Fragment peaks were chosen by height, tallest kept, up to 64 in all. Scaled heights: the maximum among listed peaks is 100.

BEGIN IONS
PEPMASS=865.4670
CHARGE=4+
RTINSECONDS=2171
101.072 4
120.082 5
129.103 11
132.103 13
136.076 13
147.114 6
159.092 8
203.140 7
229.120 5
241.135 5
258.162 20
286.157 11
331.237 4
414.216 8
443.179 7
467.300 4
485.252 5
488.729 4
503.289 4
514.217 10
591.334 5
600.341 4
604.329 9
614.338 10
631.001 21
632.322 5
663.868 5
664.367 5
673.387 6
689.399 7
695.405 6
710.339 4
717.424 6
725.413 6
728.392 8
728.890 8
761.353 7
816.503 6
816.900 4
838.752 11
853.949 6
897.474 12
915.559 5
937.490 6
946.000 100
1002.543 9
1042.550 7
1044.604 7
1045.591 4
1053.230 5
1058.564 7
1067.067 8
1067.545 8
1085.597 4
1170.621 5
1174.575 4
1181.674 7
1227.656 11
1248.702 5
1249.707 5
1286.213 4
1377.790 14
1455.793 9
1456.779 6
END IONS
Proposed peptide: WVQAFEKPVAAVEIPSEEAPVHEVVLTGDALK - 99%
PTMs: none | Molecular formula: C159H248N38O48 | Calculated monoisotopic mass: 3457.8133 Da | Intensity explained: 72% | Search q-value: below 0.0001 | Protein match: 3-octaprenyl-4-hydroxybenzoate carboxy-lyase (C3Y92_05150, A0A4P6HHQ7)
Matched peaks: 147.114 -> y1; 331.237 -> y3; 503.289 -> y5; 604.329 -> y6; 717.424 -> y7; 915.559 -> y9; 1044.604 -> y10; 1181.674 -> y11; 591.334 -> y11²⁺; 1377.790 -> y13; 689.399 -> y13²⁺; 853.949 -> y16²⁺; 897.474 -> y17²⁺; 946.000 -> y18²⁺; 631.001 -> y18³⁺; 1002.543 -> y19²⁺; 1067.067 -> y20²⁺; 1058.564 -> y30³⁺; 286.157 -> b2; 414.216 -> b3; 485.252 -> b4; 632.322 -> b5; 1085.597 -> b9; 1227.656 -> b11; 614.338 -> b11²⁺; 663.868 -> b12²⁺; 1455.793 -> b13; 728.392 -> b13²⁺; 129.103 -> y1-H2O; 937.490 -> y18-NH3²⁺; 258.162 -> a2; 229.120 -> internal VE; 443.179 -> internal PSEE; 514.217 -> internal PSEEA; 101.072 -> Q immonium; 120.082 -> F immonium; 159.092 -> W immonium; 664.367 -> b12²⁺ isotope; 728.890 -> b13²⁺ isotope

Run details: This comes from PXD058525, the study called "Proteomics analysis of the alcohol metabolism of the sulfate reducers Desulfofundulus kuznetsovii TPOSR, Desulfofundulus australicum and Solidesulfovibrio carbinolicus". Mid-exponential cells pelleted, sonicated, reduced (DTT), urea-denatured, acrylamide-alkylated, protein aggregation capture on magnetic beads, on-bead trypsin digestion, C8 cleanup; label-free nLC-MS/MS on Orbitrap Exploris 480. Experimental condition: material: cells; genotype: wild type; treatment: electron donor: methanol; dose: 20 mM; medium: sulfate basal medium with cobalt and vitamin B12; time: mid-exponential phase. Protease for the digest: trypsin. Data were collected with HCD fragmentation on Orbitrap Exploris 480.